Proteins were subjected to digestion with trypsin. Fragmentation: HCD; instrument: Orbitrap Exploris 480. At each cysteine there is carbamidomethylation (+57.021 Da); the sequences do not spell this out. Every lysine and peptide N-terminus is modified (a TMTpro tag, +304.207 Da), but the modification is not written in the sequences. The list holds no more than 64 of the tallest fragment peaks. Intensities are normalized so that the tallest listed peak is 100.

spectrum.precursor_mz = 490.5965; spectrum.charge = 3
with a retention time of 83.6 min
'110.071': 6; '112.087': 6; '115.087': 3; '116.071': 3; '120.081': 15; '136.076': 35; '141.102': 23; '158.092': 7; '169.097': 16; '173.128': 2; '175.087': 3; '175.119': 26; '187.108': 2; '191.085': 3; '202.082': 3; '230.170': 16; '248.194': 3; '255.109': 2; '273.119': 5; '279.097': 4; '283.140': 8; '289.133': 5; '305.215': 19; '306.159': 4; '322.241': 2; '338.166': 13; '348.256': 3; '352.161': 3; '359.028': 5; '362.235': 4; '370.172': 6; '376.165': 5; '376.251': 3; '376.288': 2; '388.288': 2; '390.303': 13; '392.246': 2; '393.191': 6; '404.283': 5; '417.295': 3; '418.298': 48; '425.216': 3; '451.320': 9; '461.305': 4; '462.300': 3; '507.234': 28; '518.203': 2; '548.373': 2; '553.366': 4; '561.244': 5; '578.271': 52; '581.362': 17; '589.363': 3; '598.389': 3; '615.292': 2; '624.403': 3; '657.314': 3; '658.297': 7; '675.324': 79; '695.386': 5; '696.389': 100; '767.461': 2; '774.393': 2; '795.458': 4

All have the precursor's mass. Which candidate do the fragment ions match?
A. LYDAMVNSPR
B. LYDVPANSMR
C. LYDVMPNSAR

LYDVPANSMR, candidate B. b and y ions matched in the spectrum: 5 for A, 12 for B and 8 for C.

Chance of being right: 0.99
Fragment annotation: y1 175.119 | y2 306.159 | y3 393.191 | y4 507.234 | y5 578.271 | y6 675.324 | y6(2+) 338.166 | y7 774.393 | b1 418.298 | b2 581.362 | b3 696.389 | b4 795.458 | y1-NH3 158.092 | y2-NH3 289.133 | y3-NH3 376.165 | y5-NH3 561.244 | y6-H2O 657.314 | y6-NH3 658.297 | a1 390.303 | a2 553.366 | a4 767.461 | PA-CO internal 141.102 | PA internal 169.097 | NS internal 202.082 | ANS-H2O internal 255.109 | ANS internal 273.119 | YD internal 279.097 | PAN internal 283.140 | PANS internal 370.172 | R-NH3 immonium 112.087 | Y immonium 136.076 | whole tag 305.215